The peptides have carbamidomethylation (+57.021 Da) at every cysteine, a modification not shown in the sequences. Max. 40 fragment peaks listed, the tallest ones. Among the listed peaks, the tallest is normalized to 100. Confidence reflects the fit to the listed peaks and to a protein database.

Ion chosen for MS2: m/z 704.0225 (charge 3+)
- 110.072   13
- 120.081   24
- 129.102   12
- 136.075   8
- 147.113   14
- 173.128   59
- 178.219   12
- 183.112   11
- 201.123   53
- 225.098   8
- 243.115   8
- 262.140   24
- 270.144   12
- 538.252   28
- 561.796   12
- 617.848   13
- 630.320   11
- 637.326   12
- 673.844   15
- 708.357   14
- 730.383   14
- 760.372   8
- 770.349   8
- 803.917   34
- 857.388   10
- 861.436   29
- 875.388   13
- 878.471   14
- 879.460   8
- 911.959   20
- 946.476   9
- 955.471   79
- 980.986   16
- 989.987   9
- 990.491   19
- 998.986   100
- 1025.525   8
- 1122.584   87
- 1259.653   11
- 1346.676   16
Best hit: ISSTDFLSHPFGIAVFEDK [99%]
Chemical formula: C98H144N22O30 | Precursor error: +1.8 ppm | Bonds covered: 16 of 18 | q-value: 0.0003 | Neutral mass: 2109.046 Da | Stretches of unproven order: G12-I13, F16-E17
Fragment ions:
- 147.113: y1 +K
- 262.140: y2 +D
- 538.252: y4 +FE
- 637.326: y5 +V
- 708.357: y6 +A
- 878.471: y8 +GI
- 1025.525: y9 +F
- 1122.584: y10 +P
- 561.796: y10^2
- 1259.653: y11 +H
- 630.320: y11^2
- 1346.676: y12 +S
- 673.844: y12^2
- 730.383: y13^2 +L
- 803.917: y14^2 +F
- 861.436: y15^2 +D
- 911.959: y16^2 +T
- 955.471: y17^2 +S
- 998.986: y18^2 +S
- 201.123: b2 +IS
- 129.102: y1-H2O
- 989.987: y18-H2O^2
- 183.112: b2-H2O
- 270.144: b3-H2O
- 173.128: a2
- 225.098: int(SH)
- 110.072: imm H
- 120.081: imm F
- 879.460: y8+i
- 990.491: y18-H2O^2+i

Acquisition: Experimental condition: run type: standard; material: synthetic tryptic peptide pool. MS instrument: Orbitrap Fusion ETD | fragmentation: HCD. Material: synthetic peptides.